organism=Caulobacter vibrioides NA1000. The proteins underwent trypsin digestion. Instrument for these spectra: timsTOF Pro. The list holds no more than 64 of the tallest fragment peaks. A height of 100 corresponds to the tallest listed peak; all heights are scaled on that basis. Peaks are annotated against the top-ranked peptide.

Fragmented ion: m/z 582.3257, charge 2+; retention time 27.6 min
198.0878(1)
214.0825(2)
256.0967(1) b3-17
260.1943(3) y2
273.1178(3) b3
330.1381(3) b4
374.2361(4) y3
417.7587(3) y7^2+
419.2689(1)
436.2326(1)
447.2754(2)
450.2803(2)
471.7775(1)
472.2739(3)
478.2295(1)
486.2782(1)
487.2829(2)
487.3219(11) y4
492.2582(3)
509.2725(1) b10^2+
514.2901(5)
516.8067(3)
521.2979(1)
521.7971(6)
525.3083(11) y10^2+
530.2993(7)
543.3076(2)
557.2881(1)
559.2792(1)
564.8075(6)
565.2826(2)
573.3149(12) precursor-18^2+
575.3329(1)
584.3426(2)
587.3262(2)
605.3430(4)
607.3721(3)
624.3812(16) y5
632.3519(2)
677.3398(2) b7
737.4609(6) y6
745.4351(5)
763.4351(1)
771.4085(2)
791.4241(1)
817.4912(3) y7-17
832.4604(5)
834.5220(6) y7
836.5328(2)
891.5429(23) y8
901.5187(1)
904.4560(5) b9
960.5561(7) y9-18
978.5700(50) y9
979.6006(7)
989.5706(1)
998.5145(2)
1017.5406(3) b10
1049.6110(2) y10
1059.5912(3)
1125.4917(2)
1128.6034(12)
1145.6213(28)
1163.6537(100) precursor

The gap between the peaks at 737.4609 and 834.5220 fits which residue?
Difference 97.0611, in line with proline (P) (residue mass 97.0528).

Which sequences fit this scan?
NASGPLHLNIK
Confidence: confident

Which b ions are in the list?
b3, b4, b7, b9 and b10.